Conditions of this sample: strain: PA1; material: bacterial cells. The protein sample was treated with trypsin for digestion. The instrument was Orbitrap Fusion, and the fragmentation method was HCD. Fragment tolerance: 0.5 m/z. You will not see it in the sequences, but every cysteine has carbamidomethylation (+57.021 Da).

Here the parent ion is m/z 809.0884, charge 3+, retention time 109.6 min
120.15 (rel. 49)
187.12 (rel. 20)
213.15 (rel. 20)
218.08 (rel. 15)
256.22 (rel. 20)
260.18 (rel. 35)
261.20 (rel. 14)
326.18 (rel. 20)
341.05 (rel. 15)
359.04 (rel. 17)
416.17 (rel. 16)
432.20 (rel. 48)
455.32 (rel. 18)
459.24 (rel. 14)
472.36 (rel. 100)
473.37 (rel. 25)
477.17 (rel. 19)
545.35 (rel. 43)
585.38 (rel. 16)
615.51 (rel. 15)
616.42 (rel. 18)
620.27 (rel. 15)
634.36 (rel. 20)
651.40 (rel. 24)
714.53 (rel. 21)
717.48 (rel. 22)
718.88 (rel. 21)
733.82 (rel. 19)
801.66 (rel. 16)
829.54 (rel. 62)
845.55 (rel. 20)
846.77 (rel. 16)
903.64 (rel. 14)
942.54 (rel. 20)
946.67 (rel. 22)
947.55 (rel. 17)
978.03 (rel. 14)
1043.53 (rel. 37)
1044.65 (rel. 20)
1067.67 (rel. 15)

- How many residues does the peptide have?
  Its length is 22 residues.

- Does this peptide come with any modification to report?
  No.

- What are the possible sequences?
  GCPTFGPLGPWLVTLDEIPDLK
Confidence: near certain, 99%

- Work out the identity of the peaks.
  y2: 260.18
y4: 472.36
y5: 585.38
y6: 714.53
y7: 829.54
y8: 942.54
y9: 1043.53
y16(2+): 903.64
b2: 218.08
b4: 416.17
b6: 620.27
b7: 717.48
y4-17: 455.32
b5-18: 545.35
imm F: 120.15
y4 13C: 473.37
y9 13C: 1044.65

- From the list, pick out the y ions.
  y2, y4, y5, y6, y7, y8, y9 and y16.

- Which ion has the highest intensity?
  Peak at m/z 472.36, assigned y4: the last 4 residues (PDLK), charge 1+.

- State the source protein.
  Ureidoglycolate lyase (TK0001_1469, A0A2N9AL45), residues 174 to 195; number of other genes with the same peptide: 1.